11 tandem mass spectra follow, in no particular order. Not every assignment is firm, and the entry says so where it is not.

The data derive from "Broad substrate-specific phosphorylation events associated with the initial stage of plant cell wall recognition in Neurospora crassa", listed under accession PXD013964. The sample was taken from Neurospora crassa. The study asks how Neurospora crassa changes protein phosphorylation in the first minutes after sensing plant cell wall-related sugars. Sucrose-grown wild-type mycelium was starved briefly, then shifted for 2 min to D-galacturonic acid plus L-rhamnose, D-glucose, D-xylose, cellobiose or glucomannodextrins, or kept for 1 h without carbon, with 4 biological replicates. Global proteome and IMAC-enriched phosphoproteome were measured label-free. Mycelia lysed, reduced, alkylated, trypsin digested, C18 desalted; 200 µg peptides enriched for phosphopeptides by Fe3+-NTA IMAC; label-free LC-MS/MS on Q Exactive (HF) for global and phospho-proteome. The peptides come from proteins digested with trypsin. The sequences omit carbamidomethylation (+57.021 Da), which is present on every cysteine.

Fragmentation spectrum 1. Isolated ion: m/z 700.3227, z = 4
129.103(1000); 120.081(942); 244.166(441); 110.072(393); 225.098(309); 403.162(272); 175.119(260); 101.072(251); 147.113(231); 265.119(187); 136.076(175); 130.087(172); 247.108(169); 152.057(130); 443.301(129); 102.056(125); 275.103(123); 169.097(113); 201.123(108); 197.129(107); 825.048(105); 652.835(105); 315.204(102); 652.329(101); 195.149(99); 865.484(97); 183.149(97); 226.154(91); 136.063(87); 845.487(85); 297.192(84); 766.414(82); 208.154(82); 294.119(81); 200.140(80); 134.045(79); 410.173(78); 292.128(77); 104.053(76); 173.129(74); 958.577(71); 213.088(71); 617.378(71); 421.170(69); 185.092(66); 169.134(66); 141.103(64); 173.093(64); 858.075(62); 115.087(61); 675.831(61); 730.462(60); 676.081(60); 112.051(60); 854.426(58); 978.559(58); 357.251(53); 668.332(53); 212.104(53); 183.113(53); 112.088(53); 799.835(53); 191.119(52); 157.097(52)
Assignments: -
Best match: no peptide assigned

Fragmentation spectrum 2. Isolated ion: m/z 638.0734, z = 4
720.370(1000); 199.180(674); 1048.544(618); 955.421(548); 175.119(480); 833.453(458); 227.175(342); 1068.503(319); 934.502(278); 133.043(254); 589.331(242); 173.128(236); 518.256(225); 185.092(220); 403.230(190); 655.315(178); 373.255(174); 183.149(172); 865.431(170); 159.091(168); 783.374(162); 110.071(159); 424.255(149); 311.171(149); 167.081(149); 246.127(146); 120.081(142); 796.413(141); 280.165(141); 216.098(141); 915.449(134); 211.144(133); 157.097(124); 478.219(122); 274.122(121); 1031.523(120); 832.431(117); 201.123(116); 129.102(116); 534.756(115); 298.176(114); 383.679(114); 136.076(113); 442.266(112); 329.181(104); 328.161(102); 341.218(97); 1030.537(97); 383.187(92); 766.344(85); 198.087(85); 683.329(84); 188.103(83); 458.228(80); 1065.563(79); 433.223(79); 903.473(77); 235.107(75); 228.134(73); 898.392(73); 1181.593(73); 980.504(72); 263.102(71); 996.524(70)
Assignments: -
Best match: unidentified

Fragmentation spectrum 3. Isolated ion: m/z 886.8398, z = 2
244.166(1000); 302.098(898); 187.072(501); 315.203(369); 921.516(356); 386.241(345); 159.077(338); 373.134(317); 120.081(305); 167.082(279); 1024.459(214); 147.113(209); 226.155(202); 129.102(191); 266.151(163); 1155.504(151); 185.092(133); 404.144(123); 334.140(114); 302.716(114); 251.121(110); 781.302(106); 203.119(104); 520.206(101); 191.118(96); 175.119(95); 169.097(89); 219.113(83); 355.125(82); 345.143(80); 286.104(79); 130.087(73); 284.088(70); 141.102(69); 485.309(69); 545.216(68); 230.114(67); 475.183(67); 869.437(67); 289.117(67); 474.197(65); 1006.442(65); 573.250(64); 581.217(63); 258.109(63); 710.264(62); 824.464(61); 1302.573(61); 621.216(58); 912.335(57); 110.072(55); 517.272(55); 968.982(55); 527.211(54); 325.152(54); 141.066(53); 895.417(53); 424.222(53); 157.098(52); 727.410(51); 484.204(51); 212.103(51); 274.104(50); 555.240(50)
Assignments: -
Best match: no confident match

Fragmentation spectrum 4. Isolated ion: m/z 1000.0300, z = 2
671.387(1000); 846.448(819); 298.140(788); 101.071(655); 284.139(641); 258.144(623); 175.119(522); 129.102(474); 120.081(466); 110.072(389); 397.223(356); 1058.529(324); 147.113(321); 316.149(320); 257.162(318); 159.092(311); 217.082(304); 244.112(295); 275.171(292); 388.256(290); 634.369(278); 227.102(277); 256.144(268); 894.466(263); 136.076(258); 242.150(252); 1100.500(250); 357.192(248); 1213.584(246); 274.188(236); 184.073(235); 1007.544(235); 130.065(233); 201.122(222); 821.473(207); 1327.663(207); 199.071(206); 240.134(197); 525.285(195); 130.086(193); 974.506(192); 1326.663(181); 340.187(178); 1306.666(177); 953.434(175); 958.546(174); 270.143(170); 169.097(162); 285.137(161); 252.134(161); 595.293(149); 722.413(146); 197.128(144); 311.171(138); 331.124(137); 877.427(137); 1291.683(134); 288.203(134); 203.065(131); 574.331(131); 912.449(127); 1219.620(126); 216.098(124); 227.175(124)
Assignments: {"y1 +R": 175.119, "y2 +L": 288.203, "y5 +FQA": 634.369, "y7 +PD": 846.448, "y9 +PD": 1058.529, "b3 +GWL": 357.192, "immonium Q": 101.071, "immonium F": 120.081, "immonium W": 159.092}
Best match: GWLLETIQPDPDFQALR (prob. 50%)

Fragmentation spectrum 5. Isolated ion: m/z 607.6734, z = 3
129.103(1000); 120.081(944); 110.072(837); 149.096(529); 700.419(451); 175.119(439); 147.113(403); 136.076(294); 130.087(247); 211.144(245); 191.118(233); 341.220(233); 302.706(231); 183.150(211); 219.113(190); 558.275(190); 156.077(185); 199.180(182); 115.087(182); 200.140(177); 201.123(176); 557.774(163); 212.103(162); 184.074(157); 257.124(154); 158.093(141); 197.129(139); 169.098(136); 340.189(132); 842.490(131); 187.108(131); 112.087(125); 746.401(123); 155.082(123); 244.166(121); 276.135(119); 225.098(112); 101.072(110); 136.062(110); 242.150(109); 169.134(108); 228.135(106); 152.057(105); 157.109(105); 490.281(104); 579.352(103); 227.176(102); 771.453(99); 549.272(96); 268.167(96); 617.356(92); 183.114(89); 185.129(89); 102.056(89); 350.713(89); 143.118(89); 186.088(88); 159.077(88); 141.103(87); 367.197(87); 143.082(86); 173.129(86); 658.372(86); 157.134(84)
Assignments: -
Best match: not identified

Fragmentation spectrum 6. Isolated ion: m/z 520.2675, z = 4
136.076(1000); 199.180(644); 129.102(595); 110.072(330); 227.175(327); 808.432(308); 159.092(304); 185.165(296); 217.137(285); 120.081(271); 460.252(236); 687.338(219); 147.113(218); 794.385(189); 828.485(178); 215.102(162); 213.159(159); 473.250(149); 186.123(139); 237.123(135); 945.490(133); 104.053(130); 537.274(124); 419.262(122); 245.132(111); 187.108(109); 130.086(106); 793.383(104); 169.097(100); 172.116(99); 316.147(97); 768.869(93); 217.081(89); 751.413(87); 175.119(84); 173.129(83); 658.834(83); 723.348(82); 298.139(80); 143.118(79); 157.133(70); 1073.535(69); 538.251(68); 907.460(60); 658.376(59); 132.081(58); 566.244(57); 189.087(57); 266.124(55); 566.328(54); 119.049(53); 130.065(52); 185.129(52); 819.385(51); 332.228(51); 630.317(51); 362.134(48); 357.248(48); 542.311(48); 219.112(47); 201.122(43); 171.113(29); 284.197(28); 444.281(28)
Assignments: -
Best match: no confident match

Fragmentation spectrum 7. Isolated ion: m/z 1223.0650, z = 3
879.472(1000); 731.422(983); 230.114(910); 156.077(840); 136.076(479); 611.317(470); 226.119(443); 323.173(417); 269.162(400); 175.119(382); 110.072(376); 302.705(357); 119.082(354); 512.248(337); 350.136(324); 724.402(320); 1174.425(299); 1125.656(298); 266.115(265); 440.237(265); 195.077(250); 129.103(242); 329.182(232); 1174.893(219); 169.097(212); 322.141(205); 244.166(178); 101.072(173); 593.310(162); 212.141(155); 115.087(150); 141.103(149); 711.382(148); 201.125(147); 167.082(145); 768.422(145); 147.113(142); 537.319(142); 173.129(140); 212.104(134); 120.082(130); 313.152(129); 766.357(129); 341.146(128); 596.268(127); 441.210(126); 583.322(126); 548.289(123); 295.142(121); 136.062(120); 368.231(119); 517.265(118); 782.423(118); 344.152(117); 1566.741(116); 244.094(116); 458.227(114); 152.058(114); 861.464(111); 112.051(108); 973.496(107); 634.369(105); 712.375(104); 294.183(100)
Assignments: -
Best match: none found

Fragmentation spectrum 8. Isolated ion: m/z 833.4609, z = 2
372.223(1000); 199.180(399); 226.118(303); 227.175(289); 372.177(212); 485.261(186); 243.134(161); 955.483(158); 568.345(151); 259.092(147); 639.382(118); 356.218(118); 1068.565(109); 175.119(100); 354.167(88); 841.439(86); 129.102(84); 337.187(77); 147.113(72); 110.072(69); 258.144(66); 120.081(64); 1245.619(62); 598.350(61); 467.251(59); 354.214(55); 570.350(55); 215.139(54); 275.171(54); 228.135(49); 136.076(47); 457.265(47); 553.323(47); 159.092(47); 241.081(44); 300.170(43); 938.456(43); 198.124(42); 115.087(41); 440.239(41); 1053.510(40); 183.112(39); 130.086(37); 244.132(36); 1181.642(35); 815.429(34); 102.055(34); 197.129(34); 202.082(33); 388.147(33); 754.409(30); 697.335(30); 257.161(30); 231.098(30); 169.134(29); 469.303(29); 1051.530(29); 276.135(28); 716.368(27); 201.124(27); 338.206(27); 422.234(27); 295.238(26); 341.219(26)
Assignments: {"y1 +R": 175.119, "y8": 1068.565, "b2 +EL": 243.134, "b3 +L": 356.218, "b4 +L": 469.303, "b5 +E": 598.350, "y8-NH3": 1051.530, "b3-H2O": 338.206, "a1": 102.055, "a2": 215.139, "a5": 570.350, "immonium Y": 136.076}
Best match: ELLLEAREVYM[+15.9949]KR (prob. 50%)

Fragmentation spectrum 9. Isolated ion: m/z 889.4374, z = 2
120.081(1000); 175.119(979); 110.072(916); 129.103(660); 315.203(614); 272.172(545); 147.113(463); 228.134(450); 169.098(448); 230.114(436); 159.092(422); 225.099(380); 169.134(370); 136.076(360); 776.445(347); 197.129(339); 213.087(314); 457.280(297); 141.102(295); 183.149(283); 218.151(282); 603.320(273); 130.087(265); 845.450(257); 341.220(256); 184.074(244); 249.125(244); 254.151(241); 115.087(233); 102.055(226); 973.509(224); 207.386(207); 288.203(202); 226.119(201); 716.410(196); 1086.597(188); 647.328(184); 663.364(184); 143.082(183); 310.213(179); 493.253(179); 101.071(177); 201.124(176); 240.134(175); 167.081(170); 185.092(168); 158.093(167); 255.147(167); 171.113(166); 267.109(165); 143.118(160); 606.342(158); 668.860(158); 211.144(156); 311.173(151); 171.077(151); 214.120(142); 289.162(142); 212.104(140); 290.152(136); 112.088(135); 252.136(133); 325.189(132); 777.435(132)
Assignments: -
Best match: unidentified

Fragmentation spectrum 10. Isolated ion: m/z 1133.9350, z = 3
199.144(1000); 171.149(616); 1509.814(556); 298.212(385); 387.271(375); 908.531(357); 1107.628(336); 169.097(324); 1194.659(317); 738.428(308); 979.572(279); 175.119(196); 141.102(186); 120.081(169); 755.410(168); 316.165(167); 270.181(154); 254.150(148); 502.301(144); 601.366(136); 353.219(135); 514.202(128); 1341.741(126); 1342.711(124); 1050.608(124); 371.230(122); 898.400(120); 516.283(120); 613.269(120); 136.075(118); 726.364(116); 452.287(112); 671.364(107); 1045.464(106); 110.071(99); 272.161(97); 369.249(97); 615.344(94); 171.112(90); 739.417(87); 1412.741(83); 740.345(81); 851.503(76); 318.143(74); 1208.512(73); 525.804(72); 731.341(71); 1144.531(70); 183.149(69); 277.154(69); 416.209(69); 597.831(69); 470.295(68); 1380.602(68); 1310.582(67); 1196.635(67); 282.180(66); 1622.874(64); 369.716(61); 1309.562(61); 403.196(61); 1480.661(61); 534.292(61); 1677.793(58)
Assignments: -
Best match: none found

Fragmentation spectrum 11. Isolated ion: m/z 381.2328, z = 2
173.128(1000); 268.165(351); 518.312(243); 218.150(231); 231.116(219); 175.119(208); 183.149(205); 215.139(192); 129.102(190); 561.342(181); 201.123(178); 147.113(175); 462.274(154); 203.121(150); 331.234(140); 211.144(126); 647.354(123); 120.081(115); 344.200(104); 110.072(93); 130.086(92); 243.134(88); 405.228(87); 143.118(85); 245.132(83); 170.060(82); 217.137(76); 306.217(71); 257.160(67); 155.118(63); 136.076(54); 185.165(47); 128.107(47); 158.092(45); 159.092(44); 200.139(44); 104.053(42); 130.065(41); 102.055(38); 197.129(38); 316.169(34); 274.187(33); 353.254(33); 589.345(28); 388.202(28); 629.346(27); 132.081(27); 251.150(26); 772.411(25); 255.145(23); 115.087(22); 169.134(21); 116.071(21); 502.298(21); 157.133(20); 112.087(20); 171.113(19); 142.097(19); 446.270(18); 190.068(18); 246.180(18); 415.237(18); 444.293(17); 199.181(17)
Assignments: {"y1 +K": 147.113, "y2 +A": 218.150, "y3 +L": 331.234, "y4 +M": 462.274, "y5 +V": 561.342, "b2 +SL": 201.123, "y1-H2O": 129.102, "y1-NH3": 130.086, "y2-H2O": 200.139, "a2": 173.128, "internal-MLA": 316.169, "internal-LVM": 344.200, "internal-VMLA": 415.237, "immonium M": 104.053}
Best match: SLVMLAK (prob. 85%)